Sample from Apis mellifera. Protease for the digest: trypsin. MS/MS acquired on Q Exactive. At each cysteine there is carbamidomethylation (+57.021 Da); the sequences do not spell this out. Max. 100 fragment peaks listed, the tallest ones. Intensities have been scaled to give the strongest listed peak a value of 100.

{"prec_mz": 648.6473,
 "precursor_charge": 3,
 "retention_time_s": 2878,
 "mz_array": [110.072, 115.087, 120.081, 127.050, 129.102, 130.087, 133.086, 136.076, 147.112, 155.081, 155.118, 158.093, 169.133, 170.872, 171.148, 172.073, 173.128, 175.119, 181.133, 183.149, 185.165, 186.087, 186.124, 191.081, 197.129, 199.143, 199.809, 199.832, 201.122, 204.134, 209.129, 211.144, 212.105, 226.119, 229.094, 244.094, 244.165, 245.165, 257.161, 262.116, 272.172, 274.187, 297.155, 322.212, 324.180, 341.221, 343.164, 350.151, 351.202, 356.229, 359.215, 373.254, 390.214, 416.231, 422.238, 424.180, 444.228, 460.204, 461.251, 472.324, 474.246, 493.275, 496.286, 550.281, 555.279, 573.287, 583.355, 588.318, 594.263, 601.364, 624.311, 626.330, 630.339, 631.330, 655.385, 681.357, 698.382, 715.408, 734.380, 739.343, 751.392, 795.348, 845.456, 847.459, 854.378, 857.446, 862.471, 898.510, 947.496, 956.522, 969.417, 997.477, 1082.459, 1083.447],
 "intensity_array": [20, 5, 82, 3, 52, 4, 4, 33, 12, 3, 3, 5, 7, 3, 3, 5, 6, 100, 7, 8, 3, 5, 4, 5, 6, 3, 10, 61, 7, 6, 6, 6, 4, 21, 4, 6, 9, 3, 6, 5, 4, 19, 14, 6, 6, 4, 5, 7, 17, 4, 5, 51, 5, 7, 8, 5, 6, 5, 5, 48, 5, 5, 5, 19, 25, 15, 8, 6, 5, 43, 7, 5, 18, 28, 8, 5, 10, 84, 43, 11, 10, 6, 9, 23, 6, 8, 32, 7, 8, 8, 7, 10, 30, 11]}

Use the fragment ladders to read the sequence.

The 3+ precursor ion, m/z 648.6473, has neutral mass 1942.920 Da.

y series, C-terminal end first, starting from the mass of water plus a proton (19.018):
y1 175.119: +156.101 = R
y2 274.187: +99.068 = V
y3 373.254: +99.067 = V
y4 472.324: +99.070 = V
y5 601.364: +129.040 = E
y6 715.408: +114.044 = N
y7 862.471: +147.063 = F
Interval from the last y ion to the full peptide (MH+): 1081.46 = a gap of unknown composition

In the b series, reading runs from the N-terminus and begins at a proton (1.007):
b? 390.214: +389.207 = a gap of unknown composition
b? 461.251: +71.037 = A
b? 624.311: +163.060 = Y
b? 739.343: +115.032 = D
b? 854.378: +115.035 = D
b? 1082.459: +228.081 = a gap that could be M + P, or N + N

Result: [389.207]AYDD[228.081]FNEVVVR, incomplete where a mass is shown.

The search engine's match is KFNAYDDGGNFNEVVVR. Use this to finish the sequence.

The gap of 389.207 is KFN, calculated 389.206.
The gap of 228.081 is GGN, calculated 228.086.
Calculated mass 1942.917 Da; observed 1942.920 Da.

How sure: high
Peak identities: 120.081: imm F; 136.076: imm Y; 158.093: y(1)-NH3; 171.148: int(VV-CO); 172.073: int(GN); 175.119: y(1); 186.087: int(NA); 199.143: int(VV); 229.094: int(GGN); 244.094: int(NE); 257.161: y(2)-NH3; 262.116: int(FN); 274.187: y(2); 343.164: int(NEV); 356.229: y(3)-NH3; 373.254: y(3); 390.214: b(3); 444.228: b(4)-NH3; 461.251: b(4); 472.324: y(4); 583.355: y(5)-H2O; 601.364: y(5); 624.311: b(5); 698.382: y(6)-NH3; 715.408: y(6); 739.343: b(6); 845.456: y(7)-NH3; 854.378: b(7); 862.471: y(7); 1082.459: b(10)